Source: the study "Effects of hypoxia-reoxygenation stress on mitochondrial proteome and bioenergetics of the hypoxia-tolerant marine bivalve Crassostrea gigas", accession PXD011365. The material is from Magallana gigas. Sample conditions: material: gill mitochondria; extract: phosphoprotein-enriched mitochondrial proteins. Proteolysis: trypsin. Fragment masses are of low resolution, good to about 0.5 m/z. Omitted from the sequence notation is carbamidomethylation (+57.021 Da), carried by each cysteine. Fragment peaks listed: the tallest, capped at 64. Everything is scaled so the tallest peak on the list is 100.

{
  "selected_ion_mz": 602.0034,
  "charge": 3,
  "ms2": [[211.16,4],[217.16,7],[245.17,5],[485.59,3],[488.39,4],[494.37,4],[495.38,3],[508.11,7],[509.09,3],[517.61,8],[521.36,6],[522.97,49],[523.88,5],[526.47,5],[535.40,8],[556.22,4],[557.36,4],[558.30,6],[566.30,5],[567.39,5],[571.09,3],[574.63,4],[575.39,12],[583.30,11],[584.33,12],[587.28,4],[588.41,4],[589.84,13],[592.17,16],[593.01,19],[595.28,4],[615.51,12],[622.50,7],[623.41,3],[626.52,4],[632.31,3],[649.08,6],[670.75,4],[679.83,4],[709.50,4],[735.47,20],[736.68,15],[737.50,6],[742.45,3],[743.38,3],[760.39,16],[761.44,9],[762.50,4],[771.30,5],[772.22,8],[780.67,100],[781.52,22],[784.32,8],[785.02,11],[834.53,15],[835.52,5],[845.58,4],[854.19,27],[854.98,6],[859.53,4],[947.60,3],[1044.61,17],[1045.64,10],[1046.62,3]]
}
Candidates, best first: {"PFSNEGKPLVIQFTVK": "confident, 99%"}
Molecular formula: C85H134N20O23
Precursor mass error: -2.6 ppm
Matched intensity: 60%
Bond coverage: 10 of 15
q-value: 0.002
Order not shown by the fragments: S3-E5, F13-K16
Annotated peaks:
- a2, 217.16
- b2, 245.17
- y4, 494.37
- y9²⁺, 522.97
- b10²⁺, 535.40
- b5-H2O, 557.36
- b5, 575.39
- b11-NH3²⁺ or b11-H2O²⁺, 583.30
- b11²⁺, 592.17
- y11²⁺, 615.51
- y5, 622.50
- y5+i, 623.41
- b6, 632.31
- y6, 735.47
- b7-H2O, 742.45
- b7, 760.39
- b7+i, 761.44
- y14²⁺, 780.67
- y7, 834.53
- y7+i, 835.52
- y15²⁺, 854.19
- y8, 947.60
- y9, 1044.61
- y9+i, 1045.64